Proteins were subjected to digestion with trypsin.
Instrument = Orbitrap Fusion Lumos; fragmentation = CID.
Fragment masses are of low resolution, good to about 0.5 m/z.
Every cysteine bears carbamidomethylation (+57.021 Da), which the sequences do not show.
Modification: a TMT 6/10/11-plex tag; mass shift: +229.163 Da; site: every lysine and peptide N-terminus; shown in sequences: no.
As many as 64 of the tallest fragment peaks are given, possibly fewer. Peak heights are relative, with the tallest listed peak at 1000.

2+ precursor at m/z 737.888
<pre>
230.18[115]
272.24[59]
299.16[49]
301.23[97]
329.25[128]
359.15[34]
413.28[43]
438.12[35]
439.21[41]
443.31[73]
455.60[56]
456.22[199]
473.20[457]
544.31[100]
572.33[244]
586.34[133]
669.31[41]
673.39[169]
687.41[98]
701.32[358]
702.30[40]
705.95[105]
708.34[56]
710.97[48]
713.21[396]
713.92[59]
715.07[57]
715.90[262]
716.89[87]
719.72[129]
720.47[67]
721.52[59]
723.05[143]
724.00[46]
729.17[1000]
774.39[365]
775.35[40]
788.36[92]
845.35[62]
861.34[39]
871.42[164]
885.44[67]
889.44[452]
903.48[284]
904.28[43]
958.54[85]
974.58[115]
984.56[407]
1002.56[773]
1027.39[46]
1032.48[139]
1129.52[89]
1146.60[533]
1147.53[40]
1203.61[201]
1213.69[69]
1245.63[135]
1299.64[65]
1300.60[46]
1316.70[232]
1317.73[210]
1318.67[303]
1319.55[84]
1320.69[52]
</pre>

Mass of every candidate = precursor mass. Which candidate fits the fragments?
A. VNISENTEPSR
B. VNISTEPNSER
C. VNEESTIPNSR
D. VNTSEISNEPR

C = VNEESTIPNSR. Matched b and y ions per candidate: 7 for A, 6 for B, 16 for C and 10 for D.

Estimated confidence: secure, 99%
What each peak is: {"473.20": "y4", "586.34": "y5", "687.41": "y6", "774.39": "y7", "903.48": "y8", "1032.48": "y9", "1146.60": "y10", "329.25": "b1", "443.31": "b2", "572.33": "b3", "701.32": "b4", "788.36": "b5", "889.44": "b6", "1002.56": "b7", "1213.69": "b9", "359.15": "y3-NH3", "456.22": "y4-NH3", "669.31": "y6-H2O", "885.44": "y8-H2O", "1129.52": "y10-NH3", "871.42": "b6-H2O", "984.56": "b7-H2O", "301.23": "a1", "544.31": "a3", "673.39": "a4", "974.58": "a7", "729.17": "prec-H2O^2", "702.30": "b4 M+1", "775.35": "y7 M+1", "904.28": "y8 M+1", "1147.53": "y10 M+1"}